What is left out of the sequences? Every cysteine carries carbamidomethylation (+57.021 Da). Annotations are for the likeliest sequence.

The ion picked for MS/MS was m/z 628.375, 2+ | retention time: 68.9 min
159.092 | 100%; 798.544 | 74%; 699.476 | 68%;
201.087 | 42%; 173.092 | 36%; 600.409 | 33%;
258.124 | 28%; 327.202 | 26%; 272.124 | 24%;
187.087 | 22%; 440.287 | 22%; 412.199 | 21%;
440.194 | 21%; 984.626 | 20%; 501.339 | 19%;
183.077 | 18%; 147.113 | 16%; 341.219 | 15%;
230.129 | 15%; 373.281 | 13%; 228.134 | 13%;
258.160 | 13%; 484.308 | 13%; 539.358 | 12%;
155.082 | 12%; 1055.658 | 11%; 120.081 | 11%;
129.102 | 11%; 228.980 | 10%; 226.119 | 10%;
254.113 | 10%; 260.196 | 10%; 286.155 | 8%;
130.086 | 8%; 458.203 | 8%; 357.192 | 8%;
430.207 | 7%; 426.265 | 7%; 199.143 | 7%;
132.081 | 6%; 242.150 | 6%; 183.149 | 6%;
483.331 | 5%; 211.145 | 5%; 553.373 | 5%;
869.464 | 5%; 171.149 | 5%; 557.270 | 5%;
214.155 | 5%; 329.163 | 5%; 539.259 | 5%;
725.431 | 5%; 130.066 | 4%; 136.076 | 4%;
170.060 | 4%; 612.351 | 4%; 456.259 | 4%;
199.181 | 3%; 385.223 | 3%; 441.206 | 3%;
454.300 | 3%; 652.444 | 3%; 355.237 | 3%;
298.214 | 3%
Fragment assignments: {"y1": 147.113, "y2": 260.196, "y3": 373.281, "y4": 501.339, "y5": 600.409, "y6": 699.476, "y7": 798.544, "y8": 984.626, "y9": 1055.658, "b2": 201.087, "b3": 272.124, "b4": 458.203, "b5": 557.270, "y1-H2O": 129.102, "y1-NH3": 130.086, "y4-H2O": 483.331, "y4-NH3": 484.308, "b2-H2O": 183.077, "b3-H2O": 254.113, "b4-H2O": 440.194, "b5-H2O": 539.259, "a2": 173.092, "a4": 430.207, "internal VV-CO": 171.149, "internal VV": 199.143, "internal QL-CO": 214.155, "internal VQ": 228.134, "internal AW-CO": 230.129, "internal QL": 242.150, "internal AW": 258.124, "internal WV-CO": 258.160, "internal WV": 286.155, "internal VVV": 298.214, "internal VVQ": 327.202, "internal AAW": 329.163, "internal VQL": 341.219, "internal QLI": 355.237, "internal AWV": 357.192, "internal WVV": 385.223, "internal VVQL": 440.287, "internal VQLI": 454.300, "internal AWVV": 456.259, "imm. W": 159.092}
Likeliest peptide: EAAWVVVQLIK
Conf.: 99%
Intensity explained: 82%; Backbone bonds with an ion: 9 of 10; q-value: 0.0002

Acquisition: Experimental condition: organism: Metallosphaera javensis; material: whole cells; treatment: none (host monoculture). The proteins were cleaved with trypsin. The measurements used Orbitrap Exploris 480 as the mass spectrometer and HCD for fragmentation.